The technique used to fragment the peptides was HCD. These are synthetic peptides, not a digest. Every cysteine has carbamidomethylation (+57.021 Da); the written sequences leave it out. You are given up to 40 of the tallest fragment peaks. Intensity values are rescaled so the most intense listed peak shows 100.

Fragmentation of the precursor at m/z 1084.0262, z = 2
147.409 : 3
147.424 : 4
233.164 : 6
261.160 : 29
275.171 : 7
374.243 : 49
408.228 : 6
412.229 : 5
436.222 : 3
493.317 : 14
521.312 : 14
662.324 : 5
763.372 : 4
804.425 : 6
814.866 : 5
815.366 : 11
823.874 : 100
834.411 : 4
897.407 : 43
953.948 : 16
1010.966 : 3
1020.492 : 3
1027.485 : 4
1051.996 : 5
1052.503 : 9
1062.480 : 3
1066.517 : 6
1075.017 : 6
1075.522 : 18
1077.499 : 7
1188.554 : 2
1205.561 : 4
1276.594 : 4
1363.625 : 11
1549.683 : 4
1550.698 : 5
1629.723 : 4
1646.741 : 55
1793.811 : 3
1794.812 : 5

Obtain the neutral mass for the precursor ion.
2166.038 Da, the result of (m/z minus 1.00728) times 2.

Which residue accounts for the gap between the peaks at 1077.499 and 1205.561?
Gap of 128.062 observed, consistent with residue mass 128.059 for glutamine (Q).

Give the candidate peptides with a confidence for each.
LFLFPGESAQNEATSYHQK
Probability: 0.99

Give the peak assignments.
| m/z | ion |
|---|---|
| 233.164 | a2 |
| 261.160 | b2 |
| 275.171 | y2 |
| 374.243 | b3 |
| 408.228 | int(FLF) |
| 412.229 | y3 |
| 493.317 | a4 |
| 521.312 | b4 |
| 662.324 | y5 |
| 763.372 | y6 |
| 804.425 | b7 |
| 814.866 | y15-H2O++ |
| 815.366 | y15-NH3++ |
| 823.874 | y15++ |
| 834.411 | y7 |
| 897.407 | y16++ |
| 953.948 | y17++ |
| 1010.966 | b18++ |
| 1027.485 | y18++ |
| 1075.017 | parent-H2O++ |
| 1075.522 | parent-NH3++ |
| 1077.499 | y9 |
| 1205.561 | y10 |
| 1276.594 | y11 |
| 1363.625 | y12 |
| 1549.683 | y14 |
| 1550.698 | y14 iso1 |
| 1629.723 | y15-NH3 |
| 1646.741 | y15 |
| 1793.811 | y16 |
| 1794.812 | y16 iso1 |

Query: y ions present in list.
y2, y3, y5, y6, y7, y9, y10, y11, y12, y14, y15, y16, y17 and y18.

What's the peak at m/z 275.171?
At m/z 275.171 the ion is y2, which denotes the last 2 residues (QK), charge 1+.

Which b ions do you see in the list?
b2, b3, b4, b7 and b18.

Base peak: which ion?
m/z 823.874 = y15++; the last 15 residues (PGESAQNEATSYHQK), charge 2+.